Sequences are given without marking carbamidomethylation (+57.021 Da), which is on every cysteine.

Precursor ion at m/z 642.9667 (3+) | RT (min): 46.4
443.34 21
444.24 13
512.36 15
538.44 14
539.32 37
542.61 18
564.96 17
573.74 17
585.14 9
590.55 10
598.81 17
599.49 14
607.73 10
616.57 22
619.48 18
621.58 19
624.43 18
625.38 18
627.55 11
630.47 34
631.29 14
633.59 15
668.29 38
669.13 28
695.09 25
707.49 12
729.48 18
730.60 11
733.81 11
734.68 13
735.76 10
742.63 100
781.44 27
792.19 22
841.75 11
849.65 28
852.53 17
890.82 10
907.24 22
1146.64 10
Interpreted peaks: 538.44 b_10++; 539.32 y_5+; 564.96 b_11-H2O++; 573.74 b_11++; 619.48 y_11++; 621.58 b_12-H2O++; 630.47 b_12++; 668.29 y_6+; 695.09 b_13++; 742.63 y_13++; 781.44 y_7+; 792.19 y_14++; 849.65 y_15++; 852.53 y_8+; 890.82 b_17++; 907.24 y_16++; 1146.64 b_11+
Ranked matches:
1. GGDDVFVHFTAIEGDGYK (prob. 99%)
Modified residues: none
Theoretical neutral mass: 1925.8796 Da
Precursor mass error: -0.7 ppm
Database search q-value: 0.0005
Protein: Cold shock protein CspD (cspD, P51777)
Protein positions: 22-39
Observed mass: 1925.878 Da
Order not shown by the fragments: F6-V7, H8-T10, G14-Y17

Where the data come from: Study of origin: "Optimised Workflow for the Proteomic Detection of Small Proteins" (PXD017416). Sampled organism(s): Bacillus subtilis subsp. subtilis str. 168. Recorded for this sample: strain: 168 trp+; material: cells (intracellular proteins); extract: Lys-C digest; method: LTQ Orbitrap Elite, CID. Tandem mass spectra were obtained by CID. The fragment scans are low resolution (about ±0.5 m/z).